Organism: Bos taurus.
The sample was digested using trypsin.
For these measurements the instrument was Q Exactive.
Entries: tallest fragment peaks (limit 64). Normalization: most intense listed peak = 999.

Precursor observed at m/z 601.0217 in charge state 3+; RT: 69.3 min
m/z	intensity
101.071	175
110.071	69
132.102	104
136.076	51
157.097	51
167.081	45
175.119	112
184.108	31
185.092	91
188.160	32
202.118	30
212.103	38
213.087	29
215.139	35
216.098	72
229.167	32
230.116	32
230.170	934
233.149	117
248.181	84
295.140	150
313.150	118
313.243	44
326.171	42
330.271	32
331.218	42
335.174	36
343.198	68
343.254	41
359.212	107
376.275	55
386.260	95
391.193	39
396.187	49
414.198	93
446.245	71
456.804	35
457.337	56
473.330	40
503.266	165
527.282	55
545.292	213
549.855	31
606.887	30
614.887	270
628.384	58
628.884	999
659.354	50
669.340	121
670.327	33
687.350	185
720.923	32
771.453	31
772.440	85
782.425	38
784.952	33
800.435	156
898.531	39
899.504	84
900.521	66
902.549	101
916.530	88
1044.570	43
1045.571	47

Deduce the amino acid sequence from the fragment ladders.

The precursor m/z of 601.0217 at charge 3+ translates to a neutral mass of 1800.043 Da.

Reading the y ions from the C-terminus, with water plus a proton (19.018) as the start:
y1 132.102: +113.084 = L/I
y2 233.149: +101.047 = T
y(n) 545.292: +312.143 = residues left unassigned
y(n) 902.549: +357.257 = K(+229.16)
Delta mass, final y ion to intact peptide (MH+): 898.50 = residues left unassigned

Beginning at a proton (1.007), read the b ions from the N-terminus:
b1 359.212: +358.205 = E with the terminal +229.16
b2 446.245: +87.033 = S
b3 503.266: +57.021 = G
b5 687.350: +184.084 = a gap, perhaps P + S
b6 800.435: +113.085 = L/I
b7 899.504: +99.069 = V

These steps get as far as (tmt)-ESG[gap 184.084]LVK(tmt)[gap 312.143]TL, leaving the gaps open. Mass does not tell L from I, so L stands for either.

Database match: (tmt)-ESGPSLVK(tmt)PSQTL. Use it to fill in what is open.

184.084: PS, 184.085 by calculation
312.143: PSQ, 312.143 by calculation
The whole peptide comes to 1800.040 Da, against 1800.043 measured.

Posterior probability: 99%
Fragment matches:
* 101.071 = imm Q
* 132.102 = y1
* 157.097 = internal PS-CO
* 167.081 = internal PS-H2O
* 185.092 = internal PS
* 215.139 = y2-H2O
* 216.098 = internal SQ
* 230.170 = whole tag
* 233.149 = y2
* 295.140 = internal PSQ-H2O
* 313.150 = internal PSQ
* 331.218 = a1
* 343.198 = y3-H2O
* 359.212 = b1
* 414.198 = internal PSQT
* 446.245 = b2
* 503.266 = b3
* 527.282 = y5-H2O
* 545.292 = y5
* 628.884 = b8 2+
* 659.354 = a5
* 669.340 = b5-H2O
* 687.350 = b5
* 720.923 = b10 2+
* 772.440 = a6
* 782.425 = b6-H2O
* 784.952 = b11 2+
* 800.435 = b6
* 899.504 = b7
* 902.549 = y6